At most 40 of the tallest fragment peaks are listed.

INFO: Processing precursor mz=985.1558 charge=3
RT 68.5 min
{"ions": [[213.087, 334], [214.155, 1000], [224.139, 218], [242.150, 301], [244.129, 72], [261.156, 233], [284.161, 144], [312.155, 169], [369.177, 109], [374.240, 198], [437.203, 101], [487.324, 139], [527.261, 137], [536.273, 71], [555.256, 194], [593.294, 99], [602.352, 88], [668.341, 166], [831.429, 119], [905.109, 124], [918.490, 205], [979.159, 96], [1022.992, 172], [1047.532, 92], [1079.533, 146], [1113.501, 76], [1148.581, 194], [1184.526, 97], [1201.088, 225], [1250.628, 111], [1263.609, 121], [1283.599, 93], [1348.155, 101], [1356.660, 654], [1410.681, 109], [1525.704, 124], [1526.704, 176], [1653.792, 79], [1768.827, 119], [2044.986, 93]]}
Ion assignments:
- y2, 261.156
- y3, 374.240
- y4, 487.324
- y5, 602.352
- y8, 918.490
- y9, 1047.532
- y10, 1148.581
- y11, 1263.609
- y12, 1410.681
- y13, 1525.704
- y14, 1653.792
- y15, 1768.827
- y17, 2044.986
- y17^2, 1022.992
- y18^2, 1079.533
- y20^2, 1201.088
- y21^2, 1250.628
- y23^2, 1356.660
- b2, 242.150
- y2-NH3, 244.129
- y23-NH3^2, 1348.155
- b2-H2O, 224.139
- b4-NH3, 437.203
- b5-NH3, 536.273
- b6-NH3, 593.294
- a2, 214.155
- precursor-H2O^3, 979.159
- PD internal, 213.087
- PDV internal, 312.155
- PDVG internal, 369.177
- PDVGW internal, 555.256
- PDVGWI internal, 668.341
- y13 isotope, 1526.704
Best candidate: QLPDVGWIYIDKDFDTESTQDILNK
Estimated confidence: 0.99
Not ruled out: none found
Mods: none
Precursor error: +2.1 ppm
From protein: Uncharacterized protein (GPY51_15640, A0A6L9JR78)
Location: 16-40
Measured neutral mass: 2952.446 Da

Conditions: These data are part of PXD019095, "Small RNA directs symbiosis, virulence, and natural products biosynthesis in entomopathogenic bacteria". The biological source of the sample is Photorhabdus laumondii. Enzyme: trypsin. Instrument | Q Exactive.